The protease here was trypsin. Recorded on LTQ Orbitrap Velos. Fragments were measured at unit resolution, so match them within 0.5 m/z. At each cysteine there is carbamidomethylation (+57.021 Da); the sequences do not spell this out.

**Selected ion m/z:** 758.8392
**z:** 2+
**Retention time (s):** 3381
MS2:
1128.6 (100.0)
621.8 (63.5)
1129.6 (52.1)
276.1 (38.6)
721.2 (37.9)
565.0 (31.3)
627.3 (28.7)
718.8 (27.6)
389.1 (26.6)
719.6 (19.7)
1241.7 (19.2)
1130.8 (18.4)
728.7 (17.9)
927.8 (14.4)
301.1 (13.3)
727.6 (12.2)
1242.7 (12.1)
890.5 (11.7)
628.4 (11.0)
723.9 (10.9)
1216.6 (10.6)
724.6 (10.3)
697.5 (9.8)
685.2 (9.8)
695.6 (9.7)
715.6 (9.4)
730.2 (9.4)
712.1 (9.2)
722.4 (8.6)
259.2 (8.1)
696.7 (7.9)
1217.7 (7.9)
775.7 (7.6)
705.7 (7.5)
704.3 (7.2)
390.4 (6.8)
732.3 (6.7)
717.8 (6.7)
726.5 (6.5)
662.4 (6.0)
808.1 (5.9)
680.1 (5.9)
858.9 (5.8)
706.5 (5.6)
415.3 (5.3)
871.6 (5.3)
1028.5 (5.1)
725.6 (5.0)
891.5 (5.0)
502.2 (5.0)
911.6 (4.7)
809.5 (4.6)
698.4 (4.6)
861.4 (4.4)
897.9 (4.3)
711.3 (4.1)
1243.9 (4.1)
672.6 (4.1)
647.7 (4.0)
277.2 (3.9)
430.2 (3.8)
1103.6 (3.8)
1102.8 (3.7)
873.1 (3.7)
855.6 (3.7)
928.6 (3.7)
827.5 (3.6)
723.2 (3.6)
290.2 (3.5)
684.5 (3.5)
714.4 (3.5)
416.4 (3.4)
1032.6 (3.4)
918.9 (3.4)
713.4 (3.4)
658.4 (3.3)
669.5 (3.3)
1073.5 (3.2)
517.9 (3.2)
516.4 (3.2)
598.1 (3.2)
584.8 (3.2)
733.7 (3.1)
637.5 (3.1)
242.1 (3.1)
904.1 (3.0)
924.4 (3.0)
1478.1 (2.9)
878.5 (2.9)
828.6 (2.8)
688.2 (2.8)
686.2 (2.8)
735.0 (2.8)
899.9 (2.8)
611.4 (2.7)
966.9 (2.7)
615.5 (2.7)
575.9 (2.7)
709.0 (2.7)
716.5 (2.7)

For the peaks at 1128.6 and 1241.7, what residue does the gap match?
Spacing 113.1 -> leucine or isoleucine (L/I), residue mass 113.1.

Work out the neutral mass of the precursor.
1515.664 Da = 2 × (m/z − 1.00728).

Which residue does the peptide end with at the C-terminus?
K, that is, lysine.

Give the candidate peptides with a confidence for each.
FQLPCEDPDNPGK - 0.99

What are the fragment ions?
1128.6 y10+, 1129.6 y10+ M+1, 276.1 b2+, 565.0 y10++, 627.3 y6+, 389.1 b3+, 1241.7 y11+, 301.1 y3+, 1242.7 y11+ M+1, 890.5 b7+, 1216.6 b10+, 685.2 y12++, 259.2 b2-NH3+, 1217.7 b10+ M+1, 415.3 y4+, 891.5 b7+ M+1

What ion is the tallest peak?
That peak, m/z 1128.6, is y10+: the last 10 residues (PCEDPDNPGK), charge 1+.